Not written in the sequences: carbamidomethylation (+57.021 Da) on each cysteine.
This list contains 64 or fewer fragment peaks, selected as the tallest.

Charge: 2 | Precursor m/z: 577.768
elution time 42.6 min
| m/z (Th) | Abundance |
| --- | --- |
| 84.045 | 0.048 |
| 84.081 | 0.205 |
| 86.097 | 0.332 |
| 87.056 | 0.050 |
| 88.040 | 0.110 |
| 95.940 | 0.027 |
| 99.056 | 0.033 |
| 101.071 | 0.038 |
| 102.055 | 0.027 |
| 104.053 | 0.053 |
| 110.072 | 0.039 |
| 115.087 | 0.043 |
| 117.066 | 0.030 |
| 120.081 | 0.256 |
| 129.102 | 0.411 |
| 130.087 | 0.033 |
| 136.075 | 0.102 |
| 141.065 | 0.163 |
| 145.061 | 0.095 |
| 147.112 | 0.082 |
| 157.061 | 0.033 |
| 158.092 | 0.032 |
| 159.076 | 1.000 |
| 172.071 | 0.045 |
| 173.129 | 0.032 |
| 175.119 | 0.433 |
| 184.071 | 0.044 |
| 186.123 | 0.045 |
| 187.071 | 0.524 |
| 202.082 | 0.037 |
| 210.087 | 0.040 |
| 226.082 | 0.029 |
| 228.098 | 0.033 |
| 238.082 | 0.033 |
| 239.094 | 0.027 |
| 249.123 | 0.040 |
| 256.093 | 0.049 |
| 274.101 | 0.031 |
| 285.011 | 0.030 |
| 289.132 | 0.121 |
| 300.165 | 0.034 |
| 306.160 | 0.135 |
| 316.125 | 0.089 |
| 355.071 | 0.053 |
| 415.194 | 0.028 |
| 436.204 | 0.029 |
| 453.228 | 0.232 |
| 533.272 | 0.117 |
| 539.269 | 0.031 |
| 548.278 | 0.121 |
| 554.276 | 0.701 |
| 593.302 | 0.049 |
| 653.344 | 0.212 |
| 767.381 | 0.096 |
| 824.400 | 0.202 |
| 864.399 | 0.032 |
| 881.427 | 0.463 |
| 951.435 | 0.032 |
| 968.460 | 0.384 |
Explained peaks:
- a2, 159.076
- y4, 554.276
- b2, 187.071
- y8, 881.427
- y1, 175.119
- y9, 968.460
- immonium F, 120.081
- y3, 453.228
- y5, 653.344
- y7, 824.400
- y2, 306.160
- y2-17, 289.132
- a1, 88.040
- y6, 767.381
- internal SG, 145.061
- internal SGGN, 316.125
- immonium M, 104.053
- immonium N, 87.056
- b3-18, 256.093
- internal GN, 172.071
- internal SGG-18, 184.071
- internal TF, 249.123
- internal SGG, 202.082
- y1-17, 158.092
- y9-17, 951.435
- y8-17, 864.399
- b3, 274.101
- internal SG-28, 117.066
- y3-17, 436.204
Putative peptide: DASGGNVTFMR
Certainty: high
Backbone bonds with an ion: 9 of 10
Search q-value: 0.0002
Observed mass: 1153.521 Da

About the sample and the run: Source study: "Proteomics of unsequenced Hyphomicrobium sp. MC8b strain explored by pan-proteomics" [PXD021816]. Source species: Hyphomicrobium sp. MC8b. The peptides result from digestion with trypsin. Recorded on Q Exactive HF.